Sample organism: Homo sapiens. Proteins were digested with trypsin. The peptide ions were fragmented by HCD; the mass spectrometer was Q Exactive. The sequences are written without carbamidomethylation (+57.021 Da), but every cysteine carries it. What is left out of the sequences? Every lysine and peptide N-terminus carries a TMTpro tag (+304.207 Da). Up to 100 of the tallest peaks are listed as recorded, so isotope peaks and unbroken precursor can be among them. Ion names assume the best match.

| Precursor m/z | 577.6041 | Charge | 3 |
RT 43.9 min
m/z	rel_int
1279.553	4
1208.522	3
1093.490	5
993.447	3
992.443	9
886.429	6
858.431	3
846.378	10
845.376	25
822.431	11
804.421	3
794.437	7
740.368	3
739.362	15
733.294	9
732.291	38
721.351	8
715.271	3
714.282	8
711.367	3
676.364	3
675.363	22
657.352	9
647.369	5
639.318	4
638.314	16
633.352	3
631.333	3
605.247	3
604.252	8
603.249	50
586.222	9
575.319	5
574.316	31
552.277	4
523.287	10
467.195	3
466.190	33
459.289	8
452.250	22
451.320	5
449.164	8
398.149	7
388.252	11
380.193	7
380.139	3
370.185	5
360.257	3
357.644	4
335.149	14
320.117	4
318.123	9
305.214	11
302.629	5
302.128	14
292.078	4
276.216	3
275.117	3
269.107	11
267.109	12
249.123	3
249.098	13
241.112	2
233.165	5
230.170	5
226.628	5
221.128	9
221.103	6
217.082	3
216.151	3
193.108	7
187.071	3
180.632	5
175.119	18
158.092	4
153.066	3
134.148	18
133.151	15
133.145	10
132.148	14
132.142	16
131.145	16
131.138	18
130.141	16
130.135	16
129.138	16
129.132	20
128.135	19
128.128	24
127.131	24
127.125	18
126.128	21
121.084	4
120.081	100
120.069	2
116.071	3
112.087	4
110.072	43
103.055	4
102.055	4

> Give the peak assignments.
102.055: imm. E | 110.072: imm. H | 112.087: imm. R-17 | 120.081: imm. F | 121.084: imm. F+i | 126.128: reporter ion | 127.125: reporter ion | 127.131: reporter ion | 128.128: reporter ion | 128.135: reporter ion | 129.132: reporter ion | 129.138: reporter ion | 130.135: reporter ion | 130.141: reporter ion | 131.138: reporter ion | 131.145: reporter ion | 132.142: reporter ion | 132.148: reporter ion | 133.145: reporter ion | 133.151: reporter ion | 134.148: reporter ion | 158.092: y1-17 | 175.119: y1 | 187.071: internal-AD | 217.082: internal-DT | 221.128: internal-TF-28 | 241.112: internal-HM-28 | 249.098: internal-EH-18 | 249.123: internal-TF | 267.109: internal-EH | 269.107: internal-HM | 292.078: internal-MC | 302.128: y4(2+) | 302.629: y4(2+)+i | 305.214: tag ion | 318.123: y2-17 | 335.149: y2 | 357.644: y5-18(2+) | 380.139: internal-EHM-18 | 380.193: internal-LEH | 398.149: internal-EHM | 449.164: y3-17 | 452.250: b1 | 459.289: b2-64 | 466.190: y3 | 467.195: y3+i | 523.287: b2 | 574.316: b3-64 | 575.319: b3-64+i | 586.222: y4-17 | 603.249: y4 | 604.252: y4+i | 638.314: b3 | 639.318: b3+i | 675.363: b4-64 | 676.364: b4-64+i | 711.367: a4 | 714.282: y5-18 | 715.271: y5-17 | 721.351: b4-18 | 732.291: y5 | 733.294: y5+i | 739.362: b4 | 740.368: b4+i | 822.431: b5-64 | 845.376: y6 | 846.378: y6+i | 858.431: a5 | 886.429: b5 | 992.443: y7 | 993.447: y7+i | 1093.490: y8 | 1208.522: y9 | 1279.553: y10

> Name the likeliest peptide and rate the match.
  M[Oxidation]ADTFLEHMCR (near certain, 99%)

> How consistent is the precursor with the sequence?
Since the calculated m/z is 577.6043, the error works out to -0.3 ppm.

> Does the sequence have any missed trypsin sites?
None present.

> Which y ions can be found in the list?
y1, y2, y3, y4, y5, y6, y7, y8, y9 and y10.

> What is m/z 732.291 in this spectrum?
Identity of m/z 732.291: y5 - the last 5 residues (EHMCR), charge 1+.